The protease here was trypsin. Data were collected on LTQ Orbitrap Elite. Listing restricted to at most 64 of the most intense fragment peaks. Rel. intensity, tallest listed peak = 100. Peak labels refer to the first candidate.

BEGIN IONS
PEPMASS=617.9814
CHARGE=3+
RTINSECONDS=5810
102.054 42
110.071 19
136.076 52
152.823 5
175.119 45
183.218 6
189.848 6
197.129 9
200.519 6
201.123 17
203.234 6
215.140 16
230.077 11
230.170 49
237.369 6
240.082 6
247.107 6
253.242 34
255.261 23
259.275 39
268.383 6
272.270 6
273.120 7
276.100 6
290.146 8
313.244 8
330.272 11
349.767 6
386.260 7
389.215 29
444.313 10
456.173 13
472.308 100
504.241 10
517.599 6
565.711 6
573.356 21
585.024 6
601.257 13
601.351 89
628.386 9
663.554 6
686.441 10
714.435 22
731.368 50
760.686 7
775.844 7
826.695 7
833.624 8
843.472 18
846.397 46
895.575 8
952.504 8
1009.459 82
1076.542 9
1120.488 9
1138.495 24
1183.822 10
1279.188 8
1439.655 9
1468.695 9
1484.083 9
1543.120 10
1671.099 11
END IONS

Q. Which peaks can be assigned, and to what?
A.
- y1 +R, 175.119
- y2 +D, 290.146
- y3 +V, 389.215
- y4 +D, 504.241
- y6 +LN, 731.368
- y7 +D, 846.397
- y8 +Y, 1009.459
- y9 +E, 1138.495
- b2 +NK(+229.16), 472.308
- b3 +E, 601.351
- b4 +L, 714.435
- b5 +E, 843.472
- y2-NH3, 273.120
- y5-NH3, 601.257
- y9-H2O, 1120.488
- a2, 444.313
- a3, 573.356
- a4, 686.441
- int ND, 230.077
- immonium E, 102.054
- immonium Y, 136.076
- whole tag, 230.170

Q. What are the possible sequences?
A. NK(+229.16)ELEYDLNDVDR
How sure: 99%